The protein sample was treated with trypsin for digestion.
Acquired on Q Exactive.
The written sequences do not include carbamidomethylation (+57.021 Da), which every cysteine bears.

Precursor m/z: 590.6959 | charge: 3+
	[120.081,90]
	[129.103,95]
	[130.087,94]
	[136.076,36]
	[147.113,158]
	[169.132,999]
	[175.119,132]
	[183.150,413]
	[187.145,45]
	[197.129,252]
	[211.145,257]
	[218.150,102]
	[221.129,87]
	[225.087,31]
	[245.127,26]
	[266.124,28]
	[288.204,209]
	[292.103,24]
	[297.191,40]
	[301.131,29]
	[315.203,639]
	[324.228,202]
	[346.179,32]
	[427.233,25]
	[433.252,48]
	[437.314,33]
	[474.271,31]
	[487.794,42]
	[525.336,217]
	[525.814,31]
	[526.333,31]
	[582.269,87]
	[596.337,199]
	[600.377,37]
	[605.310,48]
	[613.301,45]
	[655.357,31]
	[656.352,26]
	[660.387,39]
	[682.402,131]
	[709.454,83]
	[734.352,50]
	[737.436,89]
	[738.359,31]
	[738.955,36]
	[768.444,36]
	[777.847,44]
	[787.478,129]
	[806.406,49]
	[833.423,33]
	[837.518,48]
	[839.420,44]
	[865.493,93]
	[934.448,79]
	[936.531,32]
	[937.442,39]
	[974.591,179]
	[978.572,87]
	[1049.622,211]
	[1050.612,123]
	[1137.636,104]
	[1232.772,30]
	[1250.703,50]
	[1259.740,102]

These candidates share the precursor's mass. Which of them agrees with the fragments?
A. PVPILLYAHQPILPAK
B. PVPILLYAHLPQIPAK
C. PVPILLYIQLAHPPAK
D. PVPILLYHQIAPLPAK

Option D.

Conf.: confident, 98%
Peak assignments:
- 147.11: y1
- 218.15: y2
- 315.20: y3
- 525.34: y5
- 709.45: y7
- 837.52: y8
- 974.59: y9
- 487.79: y9++
- 1137.64: y10
- 1250.70: y11
- 682.40: y12++
- 738.96: y13++
- 787.48: y14++
- 197.13: b2
- 129.10: y1-H2O
- 130.09: y1-NH3
- 297.19: y3-H2O
- 768.44: b14-NH3++
- 169.13: a2
- 183.15: internal PI-CO
- 211.15: internal PI
- 266.12: internal HQ
- 301.13: internal YH
- 324.23: internal PIL
- 437.31: internal PILL
- 600.38: internal PILLY
- 737.44: internal PILLYH
- 136.08: imm. Y